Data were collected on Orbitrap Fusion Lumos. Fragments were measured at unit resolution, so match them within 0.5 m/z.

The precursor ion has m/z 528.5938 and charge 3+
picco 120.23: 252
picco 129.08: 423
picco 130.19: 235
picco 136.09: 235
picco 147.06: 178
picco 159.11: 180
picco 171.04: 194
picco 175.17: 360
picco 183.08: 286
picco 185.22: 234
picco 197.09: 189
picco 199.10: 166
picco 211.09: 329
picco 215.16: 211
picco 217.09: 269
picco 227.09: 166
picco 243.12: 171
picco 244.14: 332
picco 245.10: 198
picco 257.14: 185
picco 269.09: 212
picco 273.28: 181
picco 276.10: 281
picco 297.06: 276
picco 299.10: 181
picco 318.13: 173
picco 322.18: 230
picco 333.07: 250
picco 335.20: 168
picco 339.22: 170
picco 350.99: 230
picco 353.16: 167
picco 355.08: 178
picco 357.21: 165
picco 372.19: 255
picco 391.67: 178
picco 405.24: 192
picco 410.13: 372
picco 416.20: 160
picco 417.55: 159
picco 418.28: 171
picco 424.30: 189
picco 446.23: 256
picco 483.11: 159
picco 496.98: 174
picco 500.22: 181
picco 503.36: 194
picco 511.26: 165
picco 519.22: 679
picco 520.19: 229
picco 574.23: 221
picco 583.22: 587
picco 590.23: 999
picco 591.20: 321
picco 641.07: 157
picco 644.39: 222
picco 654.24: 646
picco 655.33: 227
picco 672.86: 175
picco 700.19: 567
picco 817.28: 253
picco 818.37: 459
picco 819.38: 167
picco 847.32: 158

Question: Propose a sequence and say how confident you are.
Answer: LGFQGAQDLANM[Oxidation]FR (prob. 99%)

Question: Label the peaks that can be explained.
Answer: 175.17 [y(1)] | 322.18 [y(2)] | 583.22 [y(4)] | 654.24 [y(5)] | 171.04 [b(2)] | 318.13 [b(3)] | 446.23 [b(4)] | 574.23 [b(6)] | 817.28 [b(8)] | 655.33 [y(5) isotope]

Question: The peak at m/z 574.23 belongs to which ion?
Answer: m/z 574.23 represents b(6), namely the first 6 residues (LGFQGA), charge 1+.